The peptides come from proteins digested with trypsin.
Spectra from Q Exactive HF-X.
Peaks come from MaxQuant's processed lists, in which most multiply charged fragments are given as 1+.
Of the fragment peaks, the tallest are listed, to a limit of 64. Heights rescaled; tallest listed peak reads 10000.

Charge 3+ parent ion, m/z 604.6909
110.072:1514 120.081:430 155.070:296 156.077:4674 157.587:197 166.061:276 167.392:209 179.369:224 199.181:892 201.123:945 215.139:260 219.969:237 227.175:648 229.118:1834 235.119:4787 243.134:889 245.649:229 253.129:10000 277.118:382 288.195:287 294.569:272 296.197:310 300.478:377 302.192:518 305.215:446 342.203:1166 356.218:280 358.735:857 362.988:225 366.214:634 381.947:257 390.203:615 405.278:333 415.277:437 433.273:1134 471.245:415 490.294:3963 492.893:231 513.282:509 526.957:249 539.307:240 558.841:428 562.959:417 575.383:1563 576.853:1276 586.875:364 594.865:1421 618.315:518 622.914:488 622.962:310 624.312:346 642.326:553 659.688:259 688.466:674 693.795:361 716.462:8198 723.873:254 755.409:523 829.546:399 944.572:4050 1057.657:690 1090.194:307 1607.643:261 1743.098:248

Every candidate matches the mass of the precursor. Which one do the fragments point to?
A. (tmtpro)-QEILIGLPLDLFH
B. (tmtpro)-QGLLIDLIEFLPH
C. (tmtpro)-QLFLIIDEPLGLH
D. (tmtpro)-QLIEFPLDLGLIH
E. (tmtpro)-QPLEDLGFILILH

(tmtpro)-QGLLIDLIEFLPH, option B. Series b and y, matched ions: 2 for A, 12 for B, 2 for C, 2 for D and 2 for E.

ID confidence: 99%
Annotated peaks:
* 156.08 = y1
* 253.13 = y2
* 366.21 = y3
* 513.28 = y4
* 642.33 = y5
* 755.41 = y6
* 433.27 = b1
* 490.29 = b2
* 716.46 = b4
* 829.55 = b5
* 944.57 = b6
* 1057.66 = b7
* 235.12 = y2-H2O
* 624.31 = y5-H2O
* 405.28 = a1
* 575.38 = a3
* 688.47 = a4
* 199.18 = internal-LL-CO
* 201.12 = internal-ID-CO
* 215.14 = internal-IE-CO
* 227.18 = internal-LL
* 229.12 = internal-ID
* 243.13 = internal-IE
* 277.12 = internal-EF
* 342.20 = internal-LID
* 356.22 = internal-LIE
* 390.20 = internal-IEF
* 471.25 = internal-DLIE
* 110.07 = imm H
* 120.08 = imm F
* 305.22 = whole tag